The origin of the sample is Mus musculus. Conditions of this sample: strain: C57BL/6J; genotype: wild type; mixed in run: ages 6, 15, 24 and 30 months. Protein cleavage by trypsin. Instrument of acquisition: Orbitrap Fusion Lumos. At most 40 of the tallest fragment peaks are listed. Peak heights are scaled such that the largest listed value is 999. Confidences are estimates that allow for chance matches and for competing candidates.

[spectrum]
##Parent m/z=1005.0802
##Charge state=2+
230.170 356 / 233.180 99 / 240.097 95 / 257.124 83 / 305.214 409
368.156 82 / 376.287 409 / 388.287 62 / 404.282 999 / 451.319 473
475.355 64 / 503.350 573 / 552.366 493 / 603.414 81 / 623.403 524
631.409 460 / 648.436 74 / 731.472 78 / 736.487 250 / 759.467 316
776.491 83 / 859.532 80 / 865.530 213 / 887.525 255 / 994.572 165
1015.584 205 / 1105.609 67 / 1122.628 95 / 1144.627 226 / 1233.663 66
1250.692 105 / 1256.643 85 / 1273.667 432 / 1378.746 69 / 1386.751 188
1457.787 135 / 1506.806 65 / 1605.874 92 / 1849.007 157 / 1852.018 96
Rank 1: [+304.2071]-VVQQQQEEIATK[+304.2071]
Chance of being right: 99%
Close rivals: -
Calculated mass: 2008.1450 Da; Intensity explained: 88%; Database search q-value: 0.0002; Precursor neutral mass: 2008.146 Da; Residues the ladder does not order: none
Ion assignments:
257.124,internal QQ
305.214,whole tag
376.287,a1
404.282,b1
451.319,y1
475.355,a2
503.350,b2
552.366,y2
603.414,a3
623.403,y3
631.409,b3
731.472,a4
736.487,y4
759.467,b4
859.532,a5
865.530,y5
887.525,b5
994.572,y6
1015.584,b6
1105.609,y7-NH3
1122.628,y7
1144.627,b7
1233.663,y8-NH3
1250.692,y8
1256.643,b8-NH3
1273.667,b8
1378.746,y9
1386.751,b9
1457.787,b10
1506.806,y10
1605.874,y11